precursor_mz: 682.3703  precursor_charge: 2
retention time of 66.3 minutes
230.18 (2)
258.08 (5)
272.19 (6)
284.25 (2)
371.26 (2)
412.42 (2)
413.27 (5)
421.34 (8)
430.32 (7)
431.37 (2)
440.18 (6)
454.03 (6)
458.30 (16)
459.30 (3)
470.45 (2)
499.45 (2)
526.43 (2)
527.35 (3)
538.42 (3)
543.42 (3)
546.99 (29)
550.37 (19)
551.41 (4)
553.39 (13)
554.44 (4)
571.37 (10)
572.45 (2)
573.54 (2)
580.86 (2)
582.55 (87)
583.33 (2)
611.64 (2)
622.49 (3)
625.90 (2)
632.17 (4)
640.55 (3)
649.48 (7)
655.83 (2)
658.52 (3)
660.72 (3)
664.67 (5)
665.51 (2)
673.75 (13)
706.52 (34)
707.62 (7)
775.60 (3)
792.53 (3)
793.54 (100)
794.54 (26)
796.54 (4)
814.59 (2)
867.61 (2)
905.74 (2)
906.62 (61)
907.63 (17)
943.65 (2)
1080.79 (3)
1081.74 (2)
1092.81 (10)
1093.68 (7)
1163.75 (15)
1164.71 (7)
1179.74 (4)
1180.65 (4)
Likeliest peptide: TVAWISGVEHVR[+10.0083] (0.99)
Modified residues: a heavy SILAC label on R12
Elemental formula: C55[13C]6H96N14[15N]4O17
Precursor mass error: -1.7 ppm
Matched intensity: 88%
From protein: Asparagine--tRNA ligase (asnS, A6QH05)
Taxon: Staphylococcus aureus
What each peak is: b3 272.19, y2 284.25, y3 421.34, a4 430.32, y8^2+ 454.03, b4 458.30, b4 iso1 459.30, a5 543.42, y9^2+ 546.99, y4 550.37, y4 iso1 551.41, b5-H2O 553.39, b5 571.37, b5 iso1 572.45, y10^2+ 582.55, b6-H2O 640.55, y5 649.48, b6 658.52, parent-H2O^2+ 673.75, y6 706.52, y6 iso1 707.62, y7-H2O 775.60, y7 793.54, y7 iso1 794.54, b8-H2O 796.54, b8 814.59, y8 906.62, y8 iso1 907.63, b9 943.65, b10 1080.79, b10 iso1 1081.74, y9 1092.81, y9 iso1 1093.68, y10 1163.75, y10 iso1 1164.71, b11 1179.74, b11 iso1 1180.65

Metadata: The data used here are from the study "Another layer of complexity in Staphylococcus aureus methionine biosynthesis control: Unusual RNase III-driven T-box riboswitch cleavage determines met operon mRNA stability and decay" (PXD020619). Organism of origin: Staphylococcus aureus subsp. aureus str. Newman. The protein sample was treated with trypsin for digestion. Fragmentation by CID. MS2 resolution: low (0.5 m/z tolerance).